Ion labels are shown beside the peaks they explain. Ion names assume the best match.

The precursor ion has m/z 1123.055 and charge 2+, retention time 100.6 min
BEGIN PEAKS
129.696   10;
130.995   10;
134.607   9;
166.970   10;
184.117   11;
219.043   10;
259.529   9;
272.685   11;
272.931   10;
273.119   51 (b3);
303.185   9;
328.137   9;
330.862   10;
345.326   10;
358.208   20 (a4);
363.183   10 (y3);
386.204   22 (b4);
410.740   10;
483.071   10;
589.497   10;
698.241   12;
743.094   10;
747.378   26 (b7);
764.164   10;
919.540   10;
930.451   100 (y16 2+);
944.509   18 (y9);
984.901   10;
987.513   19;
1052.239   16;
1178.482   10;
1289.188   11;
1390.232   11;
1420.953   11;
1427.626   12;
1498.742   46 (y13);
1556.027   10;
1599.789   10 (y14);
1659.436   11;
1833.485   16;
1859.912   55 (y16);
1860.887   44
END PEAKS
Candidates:
  SGQIPYTPDNK[Succinyl]PVQGSISEK (prob. 40%)
Measured neutral mass: 2244.095 Da

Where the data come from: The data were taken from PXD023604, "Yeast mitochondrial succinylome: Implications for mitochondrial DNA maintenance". In terms of species, the sample is from Saccharomyces cerevisiae. Sample conditions: material: mitochondria (mitoplasts); genotype: wild type; extract: anti-succinyllysine enrichment. Digestion of the proteins employed trypsin. Spectra from LTQ Orbitrap Elite, fragmentation method HCD.